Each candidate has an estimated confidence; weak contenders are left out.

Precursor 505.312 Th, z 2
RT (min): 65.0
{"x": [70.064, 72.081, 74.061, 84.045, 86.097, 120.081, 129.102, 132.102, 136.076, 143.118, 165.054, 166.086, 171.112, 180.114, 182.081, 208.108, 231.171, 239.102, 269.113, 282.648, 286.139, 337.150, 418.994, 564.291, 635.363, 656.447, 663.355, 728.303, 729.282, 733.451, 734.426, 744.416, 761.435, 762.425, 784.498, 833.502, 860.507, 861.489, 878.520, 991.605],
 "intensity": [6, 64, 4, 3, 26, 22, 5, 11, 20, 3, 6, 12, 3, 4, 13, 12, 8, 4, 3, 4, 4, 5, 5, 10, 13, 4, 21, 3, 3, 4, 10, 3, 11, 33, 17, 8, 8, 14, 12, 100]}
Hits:
1. QPQARVVVL (99%)
Share of listed intensity explained: 52%
Cleavages seen: 4 of 8
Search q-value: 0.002
Measured neutral mass: 1008.609 Da
Stretches of unproven order: Q1-P2, A4-V7
Fragment annotation:
| m/z | ion |
|---|---|
| 70.064 | Imm-P |
| 72.081 | Imm-V |
| 84.045 | Imm-Q-17 |
| 86.097 | Imm-L/I |
| 132.102 | y_1 |
| 208.108 | b_2-18 |
| 231.171 | y_2 |
| 282.648 | b_5-17^2 |
| 337.150 | b_3-17 |
| 564.291 | b_5-17 |
| 656.447 | y_6 |
| 663.355 | b_6-17 |
| 761.435 | b_7-18 |
| 762.425 | b_7-17 |
| 784.498 | y_7 |
| 860.507 | b_8-18 |
| 861.489 | b_8-17 |
| 878.520 | b_8 |

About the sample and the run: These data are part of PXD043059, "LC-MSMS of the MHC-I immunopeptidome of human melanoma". Species: Homo sapiens. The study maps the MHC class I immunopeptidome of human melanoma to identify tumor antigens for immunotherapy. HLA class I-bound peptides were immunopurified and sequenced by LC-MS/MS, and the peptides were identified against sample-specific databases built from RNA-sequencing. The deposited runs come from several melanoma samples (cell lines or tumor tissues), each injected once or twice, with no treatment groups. Recorded for this sample: extract: MHC class I immunoprecipitated peptides. The peptides were measured without protease digestion. Source instrument: orbitrap.